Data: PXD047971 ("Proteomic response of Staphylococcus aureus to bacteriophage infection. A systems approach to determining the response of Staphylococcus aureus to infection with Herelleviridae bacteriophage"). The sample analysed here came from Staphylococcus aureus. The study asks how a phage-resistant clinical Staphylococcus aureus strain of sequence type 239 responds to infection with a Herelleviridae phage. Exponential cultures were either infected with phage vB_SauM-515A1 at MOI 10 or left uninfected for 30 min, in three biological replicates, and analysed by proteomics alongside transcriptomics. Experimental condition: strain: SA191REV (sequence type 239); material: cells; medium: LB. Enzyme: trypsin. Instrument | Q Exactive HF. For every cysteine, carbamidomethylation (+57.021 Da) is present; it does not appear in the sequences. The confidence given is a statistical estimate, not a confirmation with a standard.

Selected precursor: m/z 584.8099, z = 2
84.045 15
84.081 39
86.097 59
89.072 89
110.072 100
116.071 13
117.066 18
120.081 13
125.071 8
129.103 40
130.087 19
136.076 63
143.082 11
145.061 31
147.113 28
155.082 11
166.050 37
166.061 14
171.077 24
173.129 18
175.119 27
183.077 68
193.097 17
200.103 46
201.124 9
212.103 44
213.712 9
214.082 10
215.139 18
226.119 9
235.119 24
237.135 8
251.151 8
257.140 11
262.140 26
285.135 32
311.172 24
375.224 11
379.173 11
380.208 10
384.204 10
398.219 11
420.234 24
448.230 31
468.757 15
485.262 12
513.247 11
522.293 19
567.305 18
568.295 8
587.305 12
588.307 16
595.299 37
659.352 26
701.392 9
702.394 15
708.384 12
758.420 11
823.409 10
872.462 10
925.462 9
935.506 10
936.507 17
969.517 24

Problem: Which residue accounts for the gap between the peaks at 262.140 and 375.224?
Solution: Spacing 113.084 -> leucine or isoleucine (L/I), residue mass 113.084.

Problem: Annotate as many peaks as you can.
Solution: y1 +K at 147.11, y2 +D at 262.14, y3 +I at 375.22, y4 +F at 522.29, y5 +H at 659.35, y6 +V at 758.42, y7 +N at 872.46, y8 +P at 969.52, y8^2 at 485.26, b2 +AQ at 200.10, y1-H2O at 129.10, y1-NH3 at 130.09, b2-NH3 at 183.08, int(PNV) at 311.17, int(VHF) at 384.20, int(HFI) at 398.22, int(PNVH) at 448.23, int(HFID) at 513.25, int(PNVHF) at 595.30, int(PNVHFI) at 708.38, Q-NH3 immonium at 84.05, K-NH3 immonium at 84.08, L/I immonium at 86.10, H immonium at 110.07, F immonium at 120.08

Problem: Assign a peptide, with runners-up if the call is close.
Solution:
* AQPNVHFIDK: 0.99